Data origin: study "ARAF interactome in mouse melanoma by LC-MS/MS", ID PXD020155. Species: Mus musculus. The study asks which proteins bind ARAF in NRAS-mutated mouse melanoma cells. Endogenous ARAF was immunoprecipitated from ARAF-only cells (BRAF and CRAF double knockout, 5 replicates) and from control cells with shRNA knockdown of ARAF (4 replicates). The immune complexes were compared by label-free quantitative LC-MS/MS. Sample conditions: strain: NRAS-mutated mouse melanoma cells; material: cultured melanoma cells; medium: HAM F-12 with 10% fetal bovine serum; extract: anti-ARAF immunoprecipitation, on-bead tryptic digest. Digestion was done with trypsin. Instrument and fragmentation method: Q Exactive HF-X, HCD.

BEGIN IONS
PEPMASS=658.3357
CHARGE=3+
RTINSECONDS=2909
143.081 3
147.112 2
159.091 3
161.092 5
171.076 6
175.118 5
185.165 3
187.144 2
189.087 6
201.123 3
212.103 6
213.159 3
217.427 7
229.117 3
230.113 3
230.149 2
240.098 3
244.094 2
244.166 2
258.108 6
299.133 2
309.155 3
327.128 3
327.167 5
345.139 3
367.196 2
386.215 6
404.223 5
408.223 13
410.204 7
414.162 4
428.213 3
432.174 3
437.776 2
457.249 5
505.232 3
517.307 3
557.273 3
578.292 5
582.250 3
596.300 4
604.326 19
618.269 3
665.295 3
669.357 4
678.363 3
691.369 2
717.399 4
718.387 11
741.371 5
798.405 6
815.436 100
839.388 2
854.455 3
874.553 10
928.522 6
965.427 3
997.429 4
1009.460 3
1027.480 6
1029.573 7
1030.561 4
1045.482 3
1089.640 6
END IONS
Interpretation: STSSSPAPTQTLPNSITQR
How sure: firm
Could also be: none found
Mods: none
Molecular formula: C81H137N25O32
Calculated mass: 1971.9861 Da
Mass error: -0.4 ppm
Matched intensity: 64%
Bond coverage: 9 of 18
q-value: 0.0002
Species: Mus musculus
Residues whose order the peaks leave open: S1-T2, S3-A7, P8-Q10, N14-S15, T17-Q18
Fragment assignments:
| m/z | ion |
|---|---|
| 175.118 | y1 |
| 404.223 | y3 |
| 517.307 | y4 |
| 718.387 | y6 |
| 815.436 | y7 |
| 408.223 | y7++ |
| 928.522 | y8 |
| 1029.573 | y9 |
| 678.363 | y12++ |
| 189.087 | b2 |
| 618.269 | b7 |
| 1045.482 | b11 |
| 386.215 | y3-H2O |
| 798.405 | y7-NH3 |
| 669.357 | y12-H2O++ |
| 171.076 | b2-H2O |
| 258.108 | b3-H2O |
| 345.139 | b4-H2O |
| 432.174 | b5-H2O |
| 1027.480 | b11-H2O |
| 161.092 | a2 |
| 201.123 | int SI |
| 212.103 | int PN |
| 230.113 | int TQ |
| 299.133 | int PNS |
| 309.155 | int PTQ-H2O |
| 327.167 | int PTQ |
| 367.196 | int PAPT |
| 428.213 | int PTQT |
| 596.300 | int PAPTQT |